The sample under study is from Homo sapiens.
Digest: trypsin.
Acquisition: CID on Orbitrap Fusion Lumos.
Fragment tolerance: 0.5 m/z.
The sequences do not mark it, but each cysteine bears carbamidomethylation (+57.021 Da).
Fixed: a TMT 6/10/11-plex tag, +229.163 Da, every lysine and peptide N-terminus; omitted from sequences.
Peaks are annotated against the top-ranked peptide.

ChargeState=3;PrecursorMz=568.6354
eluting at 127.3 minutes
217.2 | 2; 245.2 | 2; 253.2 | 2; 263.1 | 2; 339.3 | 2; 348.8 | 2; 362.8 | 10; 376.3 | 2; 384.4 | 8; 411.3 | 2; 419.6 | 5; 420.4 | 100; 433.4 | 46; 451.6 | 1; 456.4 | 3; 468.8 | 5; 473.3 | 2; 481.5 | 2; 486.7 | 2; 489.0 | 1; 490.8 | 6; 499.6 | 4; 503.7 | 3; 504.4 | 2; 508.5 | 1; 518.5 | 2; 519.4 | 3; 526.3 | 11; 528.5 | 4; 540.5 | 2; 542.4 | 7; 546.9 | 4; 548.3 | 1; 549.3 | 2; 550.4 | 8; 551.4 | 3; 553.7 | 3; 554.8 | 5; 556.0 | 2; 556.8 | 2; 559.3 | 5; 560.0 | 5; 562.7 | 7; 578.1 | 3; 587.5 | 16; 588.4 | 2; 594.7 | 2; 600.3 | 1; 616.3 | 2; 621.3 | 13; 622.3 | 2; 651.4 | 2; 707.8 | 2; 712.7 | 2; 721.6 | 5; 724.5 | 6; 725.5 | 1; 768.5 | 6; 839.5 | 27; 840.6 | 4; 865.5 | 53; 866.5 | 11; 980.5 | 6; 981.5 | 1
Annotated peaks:
  550.4 y4
  621.3 y5
  768.5 y6
  865.5 y7
  433.4 y7(2+)
  980.5 y8
  490.8 y8(2+)
  456.4 b2
  587.5 b3
  724.5 b4
  362.8 b4(2+)
  839.5 b5
  420.4 b5(2+)
  468.8 b6(2+)
  542.4 b7(2+)
  578.1 b8(2+)
  721.6 b10(2+)
  245.2 y2-18
  551.4 y4 M+1
  588.4 b3 M+1
  622.3 y5 M+1
  725.5 b4 M+1
  840.6 b5 M+1
  866.5 y7 M+1
  981.5 y8 M+1
What it could be: {"IIMHDPFAMRPF": "confident, 99%"}
Modified residues: only the fixed ones
Monoisotopic mass: 1702.8890 Da
Error: -2.7 ppm
Share of listed intensity explained: 75%
Cleavages seen: 8 of 11
Specificity: one end was not made by the enzyme